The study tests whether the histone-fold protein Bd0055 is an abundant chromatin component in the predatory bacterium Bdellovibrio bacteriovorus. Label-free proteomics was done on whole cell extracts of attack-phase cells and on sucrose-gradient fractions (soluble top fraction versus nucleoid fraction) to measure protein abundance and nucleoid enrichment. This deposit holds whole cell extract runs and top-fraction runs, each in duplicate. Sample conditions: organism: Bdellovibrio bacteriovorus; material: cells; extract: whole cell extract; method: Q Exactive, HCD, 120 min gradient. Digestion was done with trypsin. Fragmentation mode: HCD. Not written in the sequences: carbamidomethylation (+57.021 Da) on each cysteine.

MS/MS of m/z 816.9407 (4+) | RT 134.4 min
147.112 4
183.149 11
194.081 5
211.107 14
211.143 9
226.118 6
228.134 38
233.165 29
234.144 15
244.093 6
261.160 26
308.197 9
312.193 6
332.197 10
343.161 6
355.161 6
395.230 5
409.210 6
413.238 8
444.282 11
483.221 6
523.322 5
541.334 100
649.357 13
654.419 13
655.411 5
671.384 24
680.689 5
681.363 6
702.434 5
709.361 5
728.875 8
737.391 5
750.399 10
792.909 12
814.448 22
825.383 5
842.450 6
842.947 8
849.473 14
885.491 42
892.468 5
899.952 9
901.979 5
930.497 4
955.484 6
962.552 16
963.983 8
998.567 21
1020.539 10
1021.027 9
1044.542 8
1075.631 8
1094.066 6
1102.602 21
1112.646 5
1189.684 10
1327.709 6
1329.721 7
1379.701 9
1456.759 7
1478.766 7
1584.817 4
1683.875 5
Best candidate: VQPLTLANALHGNPQEQVDQLLACLPPISK (confidence 90%)
PTMs: only the fixed ones
Elemental formula: C144H238N40O44S
Monoisotopic mass: 3263.7336 Da
Explained intensity: 51%
Bonds covered: 11 of 29
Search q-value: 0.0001
Observed mass: 3263.734 Da
Stretches of unproven order: V1-Q2, P3-N13, P14-E16, Q17-L21, P27-I28
Labelled peaks:
- 147.11: y1
- 183.15: PL-CO internal
- 211.11: b2-NH3
- 211.14: PL internal
- 226.12: QP internal
- 228.13: b2
- 234.14: y2
- 244.09: DQ internal
- 308.20: LPP internal
- 312.19: PLT internal
- 343.16: QVD internal
- 355.16: PQE internal
- 395.23: PPIS internal
- 444.28: y4
- 483.22: PQEQ internal
- 523.32: y5-H2O
- 541.33: y5
- 654.42: y6
- 814.45: y7
- 842.45: b16²⁺
- 842.95: b16²⁺ iso1
- 885.49: y8
- 998.57: y9
- 1329.72: b13
- 1683.88: b16